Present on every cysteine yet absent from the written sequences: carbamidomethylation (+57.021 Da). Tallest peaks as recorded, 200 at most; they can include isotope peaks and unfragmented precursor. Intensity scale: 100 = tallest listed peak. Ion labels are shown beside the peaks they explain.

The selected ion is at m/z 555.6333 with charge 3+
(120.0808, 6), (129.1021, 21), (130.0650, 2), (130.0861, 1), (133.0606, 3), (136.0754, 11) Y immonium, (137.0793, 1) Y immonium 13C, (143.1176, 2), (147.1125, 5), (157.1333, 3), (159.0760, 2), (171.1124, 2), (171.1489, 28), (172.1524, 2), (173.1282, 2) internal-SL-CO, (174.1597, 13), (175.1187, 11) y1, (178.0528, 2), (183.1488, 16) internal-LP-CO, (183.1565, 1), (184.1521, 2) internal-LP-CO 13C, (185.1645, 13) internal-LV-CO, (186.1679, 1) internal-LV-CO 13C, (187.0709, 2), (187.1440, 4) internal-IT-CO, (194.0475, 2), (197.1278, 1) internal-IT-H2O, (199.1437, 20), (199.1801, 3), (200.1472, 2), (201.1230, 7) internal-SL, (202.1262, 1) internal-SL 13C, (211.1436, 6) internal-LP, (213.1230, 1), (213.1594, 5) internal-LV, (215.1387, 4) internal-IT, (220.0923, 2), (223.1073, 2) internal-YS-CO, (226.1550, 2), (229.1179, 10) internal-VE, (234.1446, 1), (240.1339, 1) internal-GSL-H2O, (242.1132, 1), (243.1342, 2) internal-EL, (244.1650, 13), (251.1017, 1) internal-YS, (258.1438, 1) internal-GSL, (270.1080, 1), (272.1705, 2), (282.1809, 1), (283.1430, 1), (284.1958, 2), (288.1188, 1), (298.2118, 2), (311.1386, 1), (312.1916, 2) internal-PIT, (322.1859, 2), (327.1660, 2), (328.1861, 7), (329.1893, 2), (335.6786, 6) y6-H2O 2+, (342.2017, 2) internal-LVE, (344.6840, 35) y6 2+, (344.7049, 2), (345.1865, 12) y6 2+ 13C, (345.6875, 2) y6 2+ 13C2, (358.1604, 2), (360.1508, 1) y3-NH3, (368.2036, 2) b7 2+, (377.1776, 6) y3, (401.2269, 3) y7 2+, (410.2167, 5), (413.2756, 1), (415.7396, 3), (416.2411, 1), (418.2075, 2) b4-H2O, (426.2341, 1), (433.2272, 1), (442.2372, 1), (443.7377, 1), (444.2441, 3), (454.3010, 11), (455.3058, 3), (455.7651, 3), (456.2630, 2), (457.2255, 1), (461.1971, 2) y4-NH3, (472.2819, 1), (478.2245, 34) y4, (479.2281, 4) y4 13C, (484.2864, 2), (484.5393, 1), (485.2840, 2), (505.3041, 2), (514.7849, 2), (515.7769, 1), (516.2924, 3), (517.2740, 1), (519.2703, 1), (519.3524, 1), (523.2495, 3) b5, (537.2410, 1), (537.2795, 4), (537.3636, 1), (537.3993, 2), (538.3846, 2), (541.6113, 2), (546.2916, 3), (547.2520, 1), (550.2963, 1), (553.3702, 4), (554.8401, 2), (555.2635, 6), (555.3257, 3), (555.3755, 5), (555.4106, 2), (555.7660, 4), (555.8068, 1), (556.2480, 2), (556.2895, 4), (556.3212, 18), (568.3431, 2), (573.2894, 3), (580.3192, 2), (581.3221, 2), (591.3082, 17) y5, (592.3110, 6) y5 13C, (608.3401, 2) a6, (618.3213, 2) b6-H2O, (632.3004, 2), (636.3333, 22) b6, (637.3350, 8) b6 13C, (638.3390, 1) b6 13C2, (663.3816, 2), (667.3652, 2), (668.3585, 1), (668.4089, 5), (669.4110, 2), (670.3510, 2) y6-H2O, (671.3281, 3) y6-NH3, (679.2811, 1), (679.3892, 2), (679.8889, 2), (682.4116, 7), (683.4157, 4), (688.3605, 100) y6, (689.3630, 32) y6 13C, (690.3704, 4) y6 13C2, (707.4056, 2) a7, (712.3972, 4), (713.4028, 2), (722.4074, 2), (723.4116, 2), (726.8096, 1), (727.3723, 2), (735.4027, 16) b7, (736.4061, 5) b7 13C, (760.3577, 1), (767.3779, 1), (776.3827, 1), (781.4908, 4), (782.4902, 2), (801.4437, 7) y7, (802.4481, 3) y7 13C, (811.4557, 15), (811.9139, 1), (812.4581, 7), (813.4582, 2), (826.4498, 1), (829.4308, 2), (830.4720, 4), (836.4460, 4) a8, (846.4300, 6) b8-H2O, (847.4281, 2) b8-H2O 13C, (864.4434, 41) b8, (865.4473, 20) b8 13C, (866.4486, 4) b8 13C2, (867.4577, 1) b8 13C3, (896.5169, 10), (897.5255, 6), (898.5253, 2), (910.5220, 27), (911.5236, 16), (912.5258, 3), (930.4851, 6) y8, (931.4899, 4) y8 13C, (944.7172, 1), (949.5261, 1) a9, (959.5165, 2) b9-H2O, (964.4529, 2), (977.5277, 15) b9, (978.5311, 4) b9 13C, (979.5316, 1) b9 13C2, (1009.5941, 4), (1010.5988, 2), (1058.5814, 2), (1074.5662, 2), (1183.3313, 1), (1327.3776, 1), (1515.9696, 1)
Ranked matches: {"KYSGSLVELPITSDR": "very strong, 99%"}
Molecular formula: C73H121N19O25
Monoisotopic mass: 1663.8781 Da
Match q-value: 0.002
Taxon: Candida albicans
Precursor neutral mass: 1663.878 Da
Cleavage: one end was not made by the enzyme
Residues the ladder does not order: K1-S5, S13-D14

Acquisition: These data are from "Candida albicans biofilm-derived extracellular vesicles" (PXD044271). The sample is from Candida albicans. Proteomic identification of proteins carried by extracellular vesicles isolated from 48-h biofilms of Candida albicans, used to study the vesicles' roles in caspofungin tolerance, biofilm detachment and proteolytic activity. The deposited run covers vesicles from strain SC5314. Recorded for this sample: strain: SC5314; material: biofilm-derived extracellular vesicles; medium: RPMI 1640 with HEPES; time: 48 h biofilm growth. Digestion was done with trypsin. The peptides were measured on Q Exactive HF.